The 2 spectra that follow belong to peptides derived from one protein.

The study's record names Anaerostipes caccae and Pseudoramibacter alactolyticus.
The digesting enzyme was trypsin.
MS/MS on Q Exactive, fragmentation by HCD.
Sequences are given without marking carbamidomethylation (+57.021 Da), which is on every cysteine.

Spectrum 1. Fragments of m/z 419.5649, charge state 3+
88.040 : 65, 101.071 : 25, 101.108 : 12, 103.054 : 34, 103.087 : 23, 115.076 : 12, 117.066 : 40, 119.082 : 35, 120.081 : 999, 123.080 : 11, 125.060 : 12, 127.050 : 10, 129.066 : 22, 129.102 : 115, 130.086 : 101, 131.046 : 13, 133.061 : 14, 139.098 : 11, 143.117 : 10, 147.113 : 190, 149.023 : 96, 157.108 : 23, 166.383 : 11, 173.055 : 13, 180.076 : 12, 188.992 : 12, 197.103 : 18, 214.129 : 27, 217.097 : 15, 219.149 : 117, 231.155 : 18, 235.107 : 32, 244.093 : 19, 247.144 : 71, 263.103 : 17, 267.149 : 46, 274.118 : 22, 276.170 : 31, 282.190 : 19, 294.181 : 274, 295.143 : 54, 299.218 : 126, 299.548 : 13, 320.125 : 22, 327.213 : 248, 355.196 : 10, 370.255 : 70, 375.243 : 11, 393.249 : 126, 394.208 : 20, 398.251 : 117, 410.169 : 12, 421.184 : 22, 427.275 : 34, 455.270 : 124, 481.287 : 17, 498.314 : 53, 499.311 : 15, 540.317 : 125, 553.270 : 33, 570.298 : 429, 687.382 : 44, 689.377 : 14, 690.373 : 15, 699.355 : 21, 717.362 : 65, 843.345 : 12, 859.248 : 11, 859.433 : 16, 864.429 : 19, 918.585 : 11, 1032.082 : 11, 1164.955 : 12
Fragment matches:
y1 +K	147.113
y2 +F	294.181
y3 +V	393.249
y4 +F	540.317
y5 +F	687.382
y7 +GD	859.433
b2 +RG	214.129
b3 +I	327.213
b4 +A	398.251
b5 +G	455.270
b6 +D	570.298
b7 +F	717.362
b8 +F	864.429
y1-H2O	129.102
y1-NH3	130.086
y2-H2O	276.170
b2-NH3	197.103
b6-NH3	553.270
b7-H2O	699.355
a3	299.218
a4	370.255
a5	427.275
AG-CO internal	101.071
AG internal	129.066
GD internal	173.055
FV-CO internal	219.149
DF-CO internal	235.107
AGD internal	244.093
FV internal	247.144
DF internal	263.103
FF-CO internal	267.149
FF internal	295.143
GDF internal	320.125
FFV internal	394.208
DFF internal	410.169
Imm-D	88.040
Imm-K	101.108
Imm-F	120.081
Best match: RGIAGDFFVFK
ID confidence: near certain

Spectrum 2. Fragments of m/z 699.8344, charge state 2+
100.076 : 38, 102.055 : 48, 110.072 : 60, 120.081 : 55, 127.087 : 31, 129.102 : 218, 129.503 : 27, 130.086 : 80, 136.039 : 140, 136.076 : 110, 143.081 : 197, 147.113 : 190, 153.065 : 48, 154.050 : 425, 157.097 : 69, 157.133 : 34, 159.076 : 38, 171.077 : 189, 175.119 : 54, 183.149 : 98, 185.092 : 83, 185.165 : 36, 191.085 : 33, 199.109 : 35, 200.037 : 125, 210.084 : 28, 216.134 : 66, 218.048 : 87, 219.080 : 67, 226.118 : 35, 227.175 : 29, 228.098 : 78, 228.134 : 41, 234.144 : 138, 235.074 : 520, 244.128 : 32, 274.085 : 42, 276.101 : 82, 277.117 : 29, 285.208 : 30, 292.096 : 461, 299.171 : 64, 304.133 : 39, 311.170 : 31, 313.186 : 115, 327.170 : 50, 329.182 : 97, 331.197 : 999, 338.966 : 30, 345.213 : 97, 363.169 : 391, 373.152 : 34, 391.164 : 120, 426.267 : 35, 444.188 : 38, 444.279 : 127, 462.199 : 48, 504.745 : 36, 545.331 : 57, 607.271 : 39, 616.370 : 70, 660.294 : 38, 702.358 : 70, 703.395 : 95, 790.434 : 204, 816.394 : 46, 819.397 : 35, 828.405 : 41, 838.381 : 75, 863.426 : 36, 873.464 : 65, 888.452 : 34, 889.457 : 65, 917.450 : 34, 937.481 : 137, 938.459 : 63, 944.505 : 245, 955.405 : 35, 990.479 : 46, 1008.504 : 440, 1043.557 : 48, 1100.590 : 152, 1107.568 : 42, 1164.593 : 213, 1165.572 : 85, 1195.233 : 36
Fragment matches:
y1 +K	147.113
y2 +S	234.144
y3 +P	331.197
y4 +L	444.279
y5 +T	545.331
y6 +A	616.370
y7 +S	703.395
y8 +S	790.434
y9 +M(ox)	937.481
y10 +A	1008.504
y10++	504.745
y11 +V	1107.568
y12 +G	1164.593
b2 +SM(ox)	235.074
b3 +G	292.096
b4 +V	391.164
b5 +A	462.199
y1-H2O	129.102
y1-NH3	130.086
y2-H2O	216.134
y3-H2O	313.186
y4-H2O	426.267
y9-CH4SO	873.464
y10-CH4SO	944.505
y10-H2O	990.479
y12-CH4SO	1100.590
b2-CH4SO	171.077
b3-CH4SO	228.098
b3-H2O	274.085
b4-H2O	373.152
b5-H2O	444.188
a4	363.169
GV internal	157.097
SA internal	159.076
PS internal	185.092
AM(ox)-CO internal	191.085
AM(ox) internal	219.080
GVA internal	228.134
M(ox)GV internal	304.133
Best match: SM(ox)GVAM(ox)SSATLPSK
ID confidence: near certain

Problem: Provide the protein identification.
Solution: DAK1 domain protein (HMP0721_0976, E6MG43, Pseudoramibacter alactolyticus).

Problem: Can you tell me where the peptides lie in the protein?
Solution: RGIAGDFFVFK (154-164), SMGVAMSSATLPSK (192-205).

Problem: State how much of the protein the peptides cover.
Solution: They cover 7% of the protein, 25 of its 337 residues.